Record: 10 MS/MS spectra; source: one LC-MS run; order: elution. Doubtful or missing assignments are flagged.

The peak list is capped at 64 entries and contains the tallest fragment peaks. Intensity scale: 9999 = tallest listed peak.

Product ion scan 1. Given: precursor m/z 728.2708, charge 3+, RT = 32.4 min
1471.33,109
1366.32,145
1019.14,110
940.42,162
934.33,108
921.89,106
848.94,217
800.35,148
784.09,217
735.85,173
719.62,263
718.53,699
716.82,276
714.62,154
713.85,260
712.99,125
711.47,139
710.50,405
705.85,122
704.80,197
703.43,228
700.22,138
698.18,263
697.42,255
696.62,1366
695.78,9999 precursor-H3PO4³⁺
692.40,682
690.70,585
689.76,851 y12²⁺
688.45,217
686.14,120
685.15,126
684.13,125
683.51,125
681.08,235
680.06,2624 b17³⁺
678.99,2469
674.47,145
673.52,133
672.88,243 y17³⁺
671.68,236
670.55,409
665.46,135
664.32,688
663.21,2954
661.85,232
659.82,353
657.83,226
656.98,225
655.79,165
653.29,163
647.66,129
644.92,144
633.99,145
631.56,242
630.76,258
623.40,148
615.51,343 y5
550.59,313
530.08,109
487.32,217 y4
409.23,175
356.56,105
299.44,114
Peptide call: S(ph)GRQES(ph)DEDSDSDQPSRK
ID confidence: unlikely, 35%
Alternatives: S(ph)GRQESDEDS(ph)DSDQPSRK - unlikely, 30%; SGRQES(ph)DEDS(ph)DSDQPSRK - unlikely, 20%
Source protein: RNA polymerase-associated protein CTR9 homolog (Ctr9, Q62018); Taxon: Mus musculus; Precursor neutral mass: 2181.791 Da

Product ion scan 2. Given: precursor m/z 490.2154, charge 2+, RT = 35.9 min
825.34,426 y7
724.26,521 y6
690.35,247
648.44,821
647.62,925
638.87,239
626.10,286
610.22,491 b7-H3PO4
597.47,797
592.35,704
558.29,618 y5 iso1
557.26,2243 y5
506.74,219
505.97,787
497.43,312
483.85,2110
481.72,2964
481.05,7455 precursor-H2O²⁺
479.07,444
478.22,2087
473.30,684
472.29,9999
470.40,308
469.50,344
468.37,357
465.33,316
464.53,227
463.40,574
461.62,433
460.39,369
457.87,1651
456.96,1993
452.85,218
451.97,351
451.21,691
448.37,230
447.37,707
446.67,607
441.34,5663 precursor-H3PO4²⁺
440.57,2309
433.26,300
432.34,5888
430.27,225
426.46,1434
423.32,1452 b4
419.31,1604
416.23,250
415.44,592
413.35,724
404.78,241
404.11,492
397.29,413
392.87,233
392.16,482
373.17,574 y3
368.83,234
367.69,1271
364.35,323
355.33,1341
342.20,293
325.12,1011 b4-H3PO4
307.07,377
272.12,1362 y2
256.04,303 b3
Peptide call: GPTS(ph)PSTPR
ID confidence: confident, 98%
Alternatives: n/a
Formula: C37H63N12O17P; Source protein: Neural proliferation differentiation and control protein 1 (Npdc1, Q64322); Taxon: Mus musculus; Precursor neutral mass: 978.416 Da

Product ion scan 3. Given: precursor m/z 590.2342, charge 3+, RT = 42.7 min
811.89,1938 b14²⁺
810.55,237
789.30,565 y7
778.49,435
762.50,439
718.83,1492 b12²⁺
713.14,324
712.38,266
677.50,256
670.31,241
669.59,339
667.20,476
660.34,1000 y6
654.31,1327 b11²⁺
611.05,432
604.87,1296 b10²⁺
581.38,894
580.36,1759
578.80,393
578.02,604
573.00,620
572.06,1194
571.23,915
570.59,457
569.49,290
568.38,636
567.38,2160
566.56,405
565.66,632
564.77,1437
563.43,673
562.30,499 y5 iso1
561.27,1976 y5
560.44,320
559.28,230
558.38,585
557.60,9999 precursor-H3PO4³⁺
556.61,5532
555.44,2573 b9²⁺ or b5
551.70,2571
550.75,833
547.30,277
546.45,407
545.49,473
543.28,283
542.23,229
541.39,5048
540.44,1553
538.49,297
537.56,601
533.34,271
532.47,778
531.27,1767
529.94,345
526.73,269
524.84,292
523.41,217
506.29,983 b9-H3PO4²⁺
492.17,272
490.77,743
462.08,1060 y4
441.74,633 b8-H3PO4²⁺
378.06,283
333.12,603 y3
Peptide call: DHSSQS(ph)EEEVVEGEK
ID confidence: possible, 40%
Alternatives: DHS(ph)SQSEEEVVEGEK - unlikely, 30%; DHSS(ph)QSEEEVVEGEK - unlikely, 30%
Source protein: BCL2/adenovirus E1B 19 kDa protein-interacting protein 3-like (Bnip3l, Q9Z2F7); Taxon: Mus musculus; Precursor neutral mass: 1767.681 Da

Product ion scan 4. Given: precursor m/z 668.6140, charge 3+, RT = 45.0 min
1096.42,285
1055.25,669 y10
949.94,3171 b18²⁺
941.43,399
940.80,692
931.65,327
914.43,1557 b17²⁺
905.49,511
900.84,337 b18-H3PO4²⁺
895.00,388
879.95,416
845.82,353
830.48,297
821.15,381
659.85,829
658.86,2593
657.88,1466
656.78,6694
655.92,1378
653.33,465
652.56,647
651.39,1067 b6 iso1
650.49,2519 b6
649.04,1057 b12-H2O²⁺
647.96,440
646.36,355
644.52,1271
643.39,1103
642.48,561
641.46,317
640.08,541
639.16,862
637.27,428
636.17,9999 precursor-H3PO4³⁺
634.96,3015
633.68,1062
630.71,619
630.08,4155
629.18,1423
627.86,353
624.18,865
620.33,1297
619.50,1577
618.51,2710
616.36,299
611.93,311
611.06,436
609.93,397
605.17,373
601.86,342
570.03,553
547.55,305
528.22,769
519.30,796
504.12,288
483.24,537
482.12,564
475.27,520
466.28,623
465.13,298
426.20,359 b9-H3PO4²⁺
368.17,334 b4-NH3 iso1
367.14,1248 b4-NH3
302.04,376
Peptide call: KPASVS(ph)PTTPTS(ph)PTEGEAS
ID confidence: possible, 55%
Alternatives: KPASVSPTT(ph)PTS(ph)PTEGEAS - unlikely, 10%; KPASVSPT(ph)TPTS(ph)PTEGEAS - unlikely, 5%; KPASVS(ph)PTTPT(ph)SPTEGEAS - unlikely, 5%
Precursor neutral mass: 2002.820 Da

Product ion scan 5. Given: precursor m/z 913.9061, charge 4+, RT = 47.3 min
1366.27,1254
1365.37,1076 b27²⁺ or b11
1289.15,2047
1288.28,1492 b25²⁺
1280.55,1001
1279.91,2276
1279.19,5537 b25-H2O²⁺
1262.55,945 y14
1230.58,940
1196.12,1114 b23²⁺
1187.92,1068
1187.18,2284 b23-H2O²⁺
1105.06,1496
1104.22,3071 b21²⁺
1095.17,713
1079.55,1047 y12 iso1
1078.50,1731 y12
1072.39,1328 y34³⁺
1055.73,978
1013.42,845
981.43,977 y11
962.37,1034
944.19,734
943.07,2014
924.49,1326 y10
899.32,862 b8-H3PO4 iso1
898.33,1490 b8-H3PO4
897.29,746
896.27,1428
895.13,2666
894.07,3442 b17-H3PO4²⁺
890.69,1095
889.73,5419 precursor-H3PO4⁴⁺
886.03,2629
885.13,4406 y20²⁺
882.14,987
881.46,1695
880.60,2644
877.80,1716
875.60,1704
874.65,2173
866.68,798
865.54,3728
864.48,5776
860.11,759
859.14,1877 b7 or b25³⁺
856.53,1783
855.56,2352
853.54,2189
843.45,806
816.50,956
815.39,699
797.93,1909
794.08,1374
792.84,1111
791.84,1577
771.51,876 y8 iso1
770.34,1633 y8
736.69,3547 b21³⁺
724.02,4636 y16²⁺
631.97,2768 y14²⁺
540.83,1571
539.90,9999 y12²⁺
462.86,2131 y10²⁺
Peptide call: RDS(ph)DM(ox)ASHIQQPGGHGNPGPAPSPSPGPGPGPGASER
ID confidence: possible, 45%
Alternatives: RDSDM(ox)AS(ph)HIQQPGGHGNPGPAPSPSPGPGPGPGASER - possible, 40%
Source protein: Asc-type amino acid transporter 1 (Slc7a10, P63115); Taxon: Mus musculus; Precursor neutral mass: 3651.595 Da

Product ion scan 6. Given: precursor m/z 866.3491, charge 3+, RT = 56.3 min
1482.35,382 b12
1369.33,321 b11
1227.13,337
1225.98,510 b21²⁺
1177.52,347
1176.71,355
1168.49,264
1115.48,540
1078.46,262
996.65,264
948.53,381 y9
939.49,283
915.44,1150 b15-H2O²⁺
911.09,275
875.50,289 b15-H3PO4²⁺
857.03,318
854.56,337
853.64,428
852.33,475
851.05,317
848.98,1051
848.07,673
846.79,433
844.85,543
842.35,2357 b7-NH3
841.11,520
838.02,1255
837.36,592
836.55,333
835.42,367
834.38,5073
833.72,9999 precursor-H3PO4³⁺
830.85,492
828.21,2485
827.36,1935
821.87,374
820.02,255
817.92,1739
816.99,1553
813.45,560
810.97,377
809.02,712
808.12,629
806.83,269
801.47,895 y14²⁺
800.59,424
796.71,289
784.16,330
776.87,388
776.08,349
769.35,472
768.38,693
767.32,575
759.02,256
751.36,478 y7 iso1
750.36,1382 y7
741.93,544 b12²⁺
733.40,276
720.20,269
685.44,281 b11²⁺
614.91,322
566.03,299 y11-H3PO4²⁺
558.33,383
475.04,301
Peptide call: S(ph)NSQC(cam)DSHDEEIS(ph)PTPPNPVVK
ID confidence: possible, 45%
Alternatives: SNS(ph)QC(cam)DSHDEEIS(ph)PTPPNPVVK - possible, 40%; SNSQC(cam)DS(ph)HDEEIS(ph)PTPPNPVVK - unlikely, 5%
Source protein: cAMP-dependent protein kinase type I-beta regulatory subunit (Prkar1b, P12849); Taxon: Mus musculus; Precursor neutral mass: 2596.025 Da

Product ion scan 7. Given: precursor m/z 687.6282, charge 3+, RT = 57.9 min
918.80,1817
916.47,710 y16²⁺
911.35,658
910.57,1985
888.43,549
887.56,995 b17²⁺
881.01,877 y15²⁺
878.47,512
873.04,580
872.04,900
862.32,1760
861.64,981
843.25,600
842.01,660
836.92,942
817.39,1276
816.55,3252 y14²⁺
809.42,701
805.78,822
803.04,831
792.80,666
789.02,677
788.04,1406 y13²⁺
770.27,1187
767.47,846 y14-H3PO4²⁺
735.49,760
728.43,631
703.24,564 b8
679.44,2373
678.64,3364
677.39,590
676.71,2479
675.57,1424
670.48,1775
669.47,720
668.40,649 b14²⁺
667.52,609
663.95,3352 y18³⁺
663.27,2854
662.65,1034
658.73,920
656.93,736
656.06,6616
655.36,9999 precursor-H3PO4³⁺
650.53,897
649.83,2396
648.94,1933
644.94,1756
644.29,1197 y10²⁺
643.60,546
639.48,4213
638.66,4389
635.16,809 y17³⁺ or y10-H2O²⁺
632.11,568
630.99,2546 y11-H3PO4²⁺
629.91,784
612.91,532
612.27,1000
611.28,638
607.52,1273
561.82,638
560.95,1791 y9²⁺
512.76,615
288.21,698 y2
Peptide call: ASAAEGSEAS(ph)PPSLRS(ph)DLR
ID confidence: possible, 55%
Alternatives: ASAAEGSEAS(ph)PPS(ph)LRSDLR - unlikely, 35%
Source protein: Kelch repeat and BTB domain-containing protein 11 (Kbtbd11, Q8BNW9); Taxon: Mus musculus; Precursor neutral mass: 2059.863 Da

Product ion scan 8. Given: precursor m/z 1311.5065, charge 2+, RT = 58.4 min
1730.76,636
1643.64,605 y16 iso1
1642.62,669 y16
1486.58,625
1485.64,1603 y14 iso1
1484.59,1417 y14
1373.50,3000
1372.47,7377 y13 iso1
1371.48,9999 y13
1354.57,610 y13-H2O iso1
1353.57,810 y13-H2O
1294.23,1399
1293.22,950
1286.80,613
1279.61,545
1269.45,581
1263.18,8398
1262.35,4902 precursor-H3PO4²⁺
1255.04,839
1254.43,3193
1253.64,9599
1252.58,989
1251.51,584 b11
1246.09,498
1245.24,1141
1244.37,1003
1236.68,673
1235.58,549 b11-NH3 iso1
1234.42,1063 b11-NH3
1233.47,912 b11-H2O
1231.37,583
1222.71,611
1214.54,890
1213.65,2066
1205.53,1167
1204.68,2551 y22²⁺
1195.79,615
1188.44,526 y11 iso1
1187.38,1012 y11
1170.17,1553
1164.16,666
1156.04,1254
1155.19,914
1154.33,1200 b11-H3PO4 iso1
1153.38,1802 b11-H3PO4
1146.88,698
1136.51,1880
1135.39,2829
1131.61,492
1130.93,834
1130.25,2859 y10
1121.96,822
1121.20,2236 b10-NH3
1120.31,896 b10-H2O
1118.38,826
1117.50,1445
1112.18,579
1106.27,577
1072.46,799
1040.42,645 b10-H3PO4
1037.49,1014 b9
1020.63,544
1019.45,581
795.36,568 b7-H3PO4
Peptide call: TLSQS(ph)S(ph)ESGTLPSGPPGHTM(ox)EVSC(cam)
ID confidence: unlikely, 20%
Alternatives: TLSQS(ph)SES(ph)GTLPSGPPGHTM(ox)EVSC(cam) - unlikely, 15%; TLSQSS(ph)ES(ph)GTLPSGPPGHTM(ox)EVSC(cam) - unlikely, 15%; TLS(ph)QSS(ph)ESGTLPSGPPGHTM(ox)EVSC(cam) - unlikely, 10%
Precursor neutral mass: 2620.998 Da

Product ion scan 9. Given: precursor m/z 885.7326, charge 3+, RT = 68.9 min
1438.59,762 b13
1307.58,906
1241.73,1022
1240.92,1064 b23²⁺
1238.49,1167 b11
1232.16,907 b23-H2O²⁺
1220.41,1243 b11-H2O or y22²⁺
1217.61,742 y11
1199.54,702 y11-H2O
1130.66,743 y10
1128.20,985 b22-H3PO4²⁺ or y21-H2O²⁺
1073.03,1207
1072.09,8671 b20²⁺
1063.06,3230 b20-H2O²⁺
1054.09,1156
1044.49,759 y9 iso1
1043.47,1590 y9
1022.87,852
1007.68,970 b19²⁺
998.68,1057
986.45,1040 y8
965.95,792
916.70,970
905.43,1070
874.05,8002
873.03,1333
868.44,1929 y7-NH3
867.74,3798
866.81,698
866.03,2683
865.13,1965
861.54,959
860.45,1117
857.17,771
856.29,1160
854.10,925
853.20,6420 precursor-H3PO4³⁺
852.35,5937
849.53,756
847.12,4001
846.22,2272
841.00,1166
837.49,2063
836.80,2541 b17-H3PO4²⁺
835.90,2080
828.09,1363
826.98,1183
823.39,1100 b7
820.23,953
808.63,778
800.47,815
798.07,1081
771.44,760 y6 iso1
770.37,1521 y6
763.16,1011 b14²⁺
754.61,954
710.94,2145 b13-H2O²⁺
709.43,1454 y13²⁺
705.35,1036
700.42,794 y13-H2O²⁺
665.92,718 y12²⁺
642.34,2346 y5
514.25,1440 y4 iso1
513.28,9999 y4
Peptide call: TNS(ph)PDLDSQSLSLSSGTDQEPLQR
ID confidence: probable, 85%
Alternatives: T(ph)NSPDLDSQSLSLSSGTDQEPLQR - unlikely, 10%
Formula: C104H172N31O48P; Source protein: Actin-binding LIM protein 2 (Ablim2, Q8BL65); Taxon: Mus musculus; Precursor neutral mass: 2654.176 Da

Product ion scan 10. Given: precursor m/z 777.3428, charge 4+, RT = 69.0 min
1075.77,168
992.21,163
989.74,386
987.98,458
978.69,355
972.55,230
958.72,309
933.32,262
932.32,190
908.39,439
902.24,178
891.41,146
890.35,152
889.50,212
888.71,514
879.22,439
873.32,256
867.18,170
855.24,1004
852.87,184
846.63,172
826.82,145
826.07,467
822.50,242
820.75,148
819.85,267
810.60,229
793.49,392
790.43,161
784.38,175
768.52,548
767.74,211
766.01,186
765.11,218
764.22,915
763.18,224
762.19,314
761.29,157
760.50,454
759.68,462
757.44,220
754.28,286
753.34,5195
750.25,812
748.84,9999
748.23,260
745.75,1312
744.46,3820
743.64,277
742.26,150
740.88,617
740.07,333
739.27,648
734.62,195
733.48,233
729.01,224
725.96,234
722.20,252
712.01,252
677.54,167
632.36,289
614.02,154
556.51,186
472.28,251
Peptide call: unknown
Precursor neutral mass: 3105.342 Da

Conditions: In terms of species, the sample is from Mus musculus. Global hippocampal phosphoproteome profiling of the 5XFAD familial Alzheimer's disease mouse model versus wild-type mice across three ages (three, six and nine months) with equal numbers of males and females. These runs belong to the nine-month time point. Conditions of this sample: material: hippocampus; time: 9 months of age; extract: TiO2-enriched phosphopeptides. The peptides come from proteins digested with trypsin. Fragmentation by CID; spectra measured on LTQ Orbitrap Elite. Fragment masses are of low resolution, good to about 0.5 m/z.